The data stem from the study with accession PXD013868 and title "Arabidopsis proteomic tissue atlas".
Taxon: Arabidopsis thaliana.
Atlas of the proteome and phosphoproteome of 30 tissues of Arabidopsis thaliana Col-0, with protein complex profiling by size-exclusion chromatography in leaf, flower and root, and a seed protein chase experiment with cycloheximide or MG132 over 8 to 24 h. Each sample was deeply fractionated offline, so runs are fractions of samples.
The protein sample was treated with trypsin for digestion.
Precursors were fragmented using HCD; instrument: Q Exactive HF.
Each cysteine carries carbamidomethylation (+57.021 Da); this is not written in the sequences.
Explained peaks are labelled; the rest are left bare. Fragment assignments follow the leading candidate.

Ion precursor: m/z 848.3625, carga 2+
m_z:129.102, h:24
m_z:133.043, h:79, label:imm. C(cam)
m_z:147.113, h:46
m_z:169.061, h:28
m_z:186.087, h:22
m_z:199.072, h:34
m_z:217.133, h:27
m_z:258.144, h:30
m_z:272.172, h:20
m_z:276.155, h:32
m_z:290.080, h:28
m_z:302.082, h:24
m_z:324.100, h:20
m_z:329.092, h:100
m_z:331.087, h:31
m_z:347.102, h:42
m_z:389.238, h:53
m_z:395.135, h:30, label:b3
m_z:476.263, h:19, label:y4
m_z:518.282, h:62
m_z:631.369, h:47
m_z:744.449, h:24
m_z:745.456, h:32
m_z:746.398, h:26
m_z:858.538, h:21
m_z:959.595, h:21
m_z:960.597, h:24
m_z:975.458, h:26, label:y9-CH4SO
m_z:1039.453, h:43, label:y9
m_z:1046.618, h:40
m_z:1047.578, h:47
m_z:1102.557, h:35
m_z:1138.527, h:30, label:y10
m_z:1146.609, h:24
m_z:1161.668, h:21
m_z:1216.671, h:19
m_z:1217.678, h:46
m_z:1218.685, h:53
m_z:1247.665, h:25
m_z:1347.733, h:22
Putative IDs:
1) SFCYVSDM[Oxidation]VDGLMR, probability 0.90
Modified residues: oxidation on M8
Calculated mass: 1694.7103 Da
Matched intensity: 17%
Taxon: Arabidopsis thaliana
Precursor neutral mass: 1694.710 Da
Order taken from the database: S1-C3, S6-D10, G11-R14